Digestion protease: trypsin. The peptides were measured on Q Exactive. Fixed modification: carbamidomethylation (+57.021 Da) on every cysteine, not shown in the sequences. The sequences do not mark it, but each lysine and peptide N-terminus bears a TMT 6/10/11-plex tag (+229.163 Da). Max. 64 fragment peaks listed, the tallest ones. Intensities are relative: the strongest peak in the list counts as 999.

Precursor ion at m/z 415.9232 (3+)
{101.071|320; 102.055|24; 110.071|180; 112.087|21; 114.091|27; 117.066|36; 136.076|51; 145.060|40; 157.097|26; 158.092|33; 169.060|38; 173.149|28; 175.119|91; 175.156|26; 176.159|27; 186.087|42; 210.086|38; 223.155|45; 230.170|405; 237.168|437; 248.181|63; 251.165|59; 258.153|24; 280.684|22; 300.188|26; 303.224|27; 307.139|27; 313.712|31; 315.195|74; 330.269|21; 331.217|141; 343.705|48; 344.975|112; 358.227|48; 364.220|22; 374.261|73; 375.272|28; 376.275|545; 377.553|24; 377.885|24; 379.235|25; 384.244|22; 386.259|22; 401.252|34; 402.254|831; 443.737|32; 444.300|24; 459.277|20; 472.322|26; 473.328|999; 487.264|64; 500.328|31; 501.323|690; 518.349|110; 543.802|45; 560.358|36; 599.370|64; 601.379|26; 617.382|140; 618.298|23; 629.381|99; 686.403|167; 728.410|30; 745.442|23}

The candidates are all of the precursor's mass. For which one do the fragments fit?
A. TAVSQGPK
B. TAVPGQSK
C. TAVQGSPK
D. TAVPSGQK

C = TAVQGSPK. b and y ions matched to peaks: 7 for A, 5 for B, 12 for C and 5 for D.

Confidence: 0.99
Identified fragments:
immonium Q	101.071
int GS-CO	117.066
int GS	145.060
int QG-CO	158.092
int QG	186.087
intact tag	230.170
y2++	237.168
y3++	280.684
y4-H2O++	300.188
a1	303.224
b1	331.217
y5-H2O++	364.220
a2	374.261
y1	376.275
b2-H2O	384.244
b2	402.254
y2	473.328
b3	501.323
y3	560.358
y4-H2O	599.370
y4	617.382
b4	629.381
b5	686.403
y5-NH3	728.410
y5	745.442